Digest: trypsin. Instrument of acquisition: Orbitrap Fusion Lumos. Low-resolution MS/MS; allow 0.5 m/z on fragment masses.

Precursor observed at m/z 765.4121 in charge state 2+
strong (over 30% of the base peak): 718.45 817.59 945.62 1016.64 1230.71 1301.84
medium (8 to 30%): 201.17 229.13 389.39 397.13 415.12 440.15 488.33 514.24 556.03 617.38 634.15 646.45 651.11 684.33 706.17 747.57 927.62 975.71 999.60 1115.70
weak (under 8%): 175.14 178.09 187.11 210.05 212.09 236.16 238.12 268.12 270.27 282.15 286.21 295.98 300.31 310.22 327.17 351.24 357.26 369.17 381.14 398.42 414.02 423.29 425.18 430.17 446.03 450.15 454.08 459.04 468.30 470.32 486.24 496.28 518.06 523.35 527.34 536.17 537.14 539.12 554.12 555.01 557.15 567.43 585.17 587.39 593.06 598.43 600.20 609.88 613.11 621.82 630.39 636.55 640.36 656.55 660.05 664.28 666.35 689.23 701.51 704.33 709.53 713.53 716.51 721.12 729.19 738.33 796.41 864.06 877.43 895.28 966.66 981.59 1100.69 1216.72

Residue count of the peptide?
Length: 14 residues.

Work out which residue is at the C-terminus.
The residue is arginine (R).

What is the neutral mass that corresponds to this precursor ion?
(m/z − 1.00728) × 2 = 1528.810 Da.

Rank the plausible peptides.
EVADVAQVTEVTIR (0.99)

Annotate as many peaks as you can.
y1 175.14
a2 201.17
b2 229.13
y2-H2O 270.27
b3-H2O 282.15
b3 300.31
y3 389.39
b4-H2O 397.13
b4 415.12
y4-H2O 470.32
a5 486.24
y4 488.33
b5-H2O 496.28
b5 514.24
y5 617.38
b7 713.53
y6 718.45
y7 817.59
y8-H2O 927.62
y8 945.62
y9-NH3 999.60
y9 1016.64
y10 1115.70
y11 1230.71
y12 1301.84

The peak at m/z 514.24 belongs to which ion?
m/z 514.24 is labelled b5, which refers to the first 5 residues (EVADV), charge 1+.

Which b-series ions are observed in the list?
b2, b3, b4, b5 and b7.

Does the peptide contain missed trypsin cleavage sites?
No missed sites.

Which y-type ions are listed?
y1, y3, y4, y5, y6, y7, y8, y9, y10, y11 and y12.